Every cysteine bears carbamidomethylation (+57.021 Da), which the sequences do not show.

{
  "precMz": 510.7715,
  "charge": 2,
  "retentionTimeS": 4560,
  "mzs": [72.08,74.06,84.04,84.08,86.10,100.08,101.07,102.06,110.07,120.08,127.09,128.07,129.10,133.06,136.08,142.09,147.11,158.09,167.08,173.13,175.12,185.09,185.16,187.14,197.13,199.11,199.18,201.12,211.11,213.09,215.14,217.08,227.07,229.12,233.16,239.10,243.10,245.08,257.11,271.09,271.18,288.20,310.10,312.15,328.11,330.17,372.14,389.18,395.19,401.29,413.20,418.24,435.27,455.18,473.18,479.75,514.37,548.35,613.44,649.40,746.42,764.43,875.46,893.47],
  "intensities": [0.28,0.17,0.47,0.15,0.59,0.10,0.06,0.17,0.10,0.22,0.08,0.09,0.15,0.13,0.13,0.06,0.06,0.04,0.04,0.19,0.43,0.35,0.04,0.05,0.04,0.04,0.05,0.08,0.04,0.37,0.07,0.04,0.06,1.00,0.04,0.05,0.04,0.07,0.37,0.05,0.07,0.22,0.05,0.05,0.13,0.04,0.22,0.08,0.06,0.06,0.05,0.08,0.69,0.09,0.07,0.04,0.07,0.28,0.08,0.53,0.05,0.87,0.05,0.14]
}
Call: (+26)-TEDTIFLR
Probability correct: 85%
Runners-up: -
Modifications: an acetaldehyde adduct on the N-terminus
Monoisotopic mass: 1019.5288 Da
Error: -0.3 ppm
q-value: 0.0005
Order not fixed by the main ion series: none
Ions assigned: immonium T = 74.06, immonium E-H2O = 84.04, immonium L/I = 86.10, a1 = 100.08, immonium E = 102.06, immonium F = 120.08, b1 = 128.07, y1-NH3 = 158.09, y1 = 175.12, int. TI-CO = 187.14, int. TI-H2O = 197.13, int. TI = 215.14, int. DT = 217.08, int. ED-H2O = 227.07, a2 = 229.12, b2-H2O = 239.10, int. ED = 245.08, b2 = 257.11, y2-NH3 = 271.18, y2 = 288.20, int. DTI-H2O = 312.15, int. DTI = 330.17, b3 = 372.14, y3-NH3 = 418.24, y3 = 435.27, b4-H2O = 455.18, b4 = 473.18, y4 = 548.35, y5 = 649.40, y6-H2O = 746.42, y6 = 764.43, y7-H2O = 875.46, y7 = 893.47

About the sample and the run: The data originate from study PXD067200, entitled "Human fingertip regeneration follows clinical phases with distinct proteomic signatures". Sampled organism(s): Homo sapiens. Sample details: material: wound fluid; clinical group: fingertip amputation wound; treatment: silicone finger cap. enzyme=trypsin. Which instrument? Q Exactive HF.